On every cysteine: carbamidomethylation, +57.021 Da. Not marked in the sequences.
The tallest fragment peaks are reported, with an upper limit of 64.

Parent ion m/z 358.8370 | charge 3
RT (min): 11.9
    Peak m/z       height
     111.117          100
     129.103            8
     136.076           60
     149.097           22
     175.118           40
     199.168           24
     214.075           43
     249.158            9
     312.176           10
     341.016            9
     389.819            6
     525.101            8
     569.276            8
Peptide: LYGGDQEHR
Confidence: 0.90
Other candidates: n/a
Mods: none
Monoisotopic mass: 1073.4890 Da
Mass error: +0.1 ppm
Explained intensity: 37%
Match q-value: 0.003
Source protein: Glycogen phosphorylase (glgP, P9WMW1)
Residues the ladder does not order: L1-D5, Q6-E7
Explained peaks:
136.076,immonium Y
175.118,y1
249.158,a2
312.176,y2
569.276,y4

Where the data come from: The sample material stems from Mycobacterium tuberculosis. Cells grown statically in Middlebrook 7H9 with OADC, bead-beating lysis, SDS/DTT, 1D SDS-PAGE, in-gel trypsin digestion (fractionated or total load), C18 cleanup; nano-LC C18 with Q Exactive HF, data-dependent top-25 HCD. Sample details: material: cells; medium: Middlebrook 7H9 with OADC; extract: whole-cell lysate, in-gel trypsin digest. Proteolytic enzyme: trypsin.